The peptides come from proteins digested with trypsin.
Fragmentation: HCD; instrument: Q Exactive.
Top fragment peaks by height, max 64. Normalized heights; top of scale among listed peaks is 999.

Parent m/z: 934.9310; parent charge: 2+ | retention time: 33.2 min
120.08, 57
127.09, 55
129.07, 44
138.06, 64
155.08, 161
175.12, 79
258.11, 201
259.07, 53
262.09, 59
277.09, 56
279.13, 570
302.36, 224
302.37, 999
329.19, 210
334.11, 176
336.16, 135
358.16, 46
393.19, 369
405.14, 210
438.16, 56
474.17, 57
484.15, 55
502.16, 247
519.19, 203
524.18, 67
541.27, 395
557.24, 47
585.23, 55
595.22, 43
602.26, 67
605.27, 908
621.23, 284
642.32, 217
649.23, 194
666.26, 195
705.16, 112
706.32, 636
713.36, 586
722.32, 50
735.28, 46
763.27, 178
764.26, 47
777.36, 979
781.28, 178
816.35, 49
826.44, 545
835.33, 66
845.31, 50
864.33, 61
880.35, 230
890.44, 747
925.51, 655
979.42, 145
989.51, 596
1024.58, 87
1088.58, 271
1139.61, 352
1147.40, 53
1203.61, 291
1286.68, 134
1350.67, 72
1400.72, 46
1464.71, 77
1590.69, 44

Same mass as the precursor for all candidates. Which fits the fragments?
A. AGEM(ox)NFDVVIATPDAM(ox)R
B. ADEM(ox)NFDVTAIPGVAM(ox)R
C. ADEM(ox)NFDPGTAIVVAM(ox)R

Choice A (AGEM(ox)NFDVVIATPDAM(ox)R). A count of matched b and y ions gives 19 for A, 2 for B and 2 for C.

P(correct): 99%
Assigned peaks: y7+ (777.36), y5+ (605.27), y8+ (890.44), y9-CH4SO+ (925.51), y6+ (706.32), y9+ (989.51), y7-CH4SO+ (713.36), y8-CH4SO+ (826.44), y5-CH4SO+ (541.27), y3+ (393.19), y11-CH4SO+ (1139.61), y11+ (1203.61), y10+ (1088.58), b5-NH3+ (502.16), b8+ (880.35), y6-CH4SO+ (642.32), y3-CH4SO+ (329.19), b4+ (405.14), b5+ (519.19), b3+ (258.11), b6+ (666.26), b6-NH3+ (649.23), b7+ (781.28), b7-H2O+ (763.27), int GEM(ox) (334.11), b9+ (979.42), y12-CH4SO+ (1286.68), y10-CH4SO+ (1024.58), y1+ (175.12), y13+ (1464.71), y12+ (1350.67), b6-CH4SO+ (602.26), int M(ox)NFD (524.18), int M(ox)N (262.09), imm F (120.08), int EM(ox) (277.09), int EM(ox)-H2O (259.07), b8-CH4SO+ (816.35), b7-NH3+ (764.26), y13-CH4SO+ (1400.72), b2+ (129.07)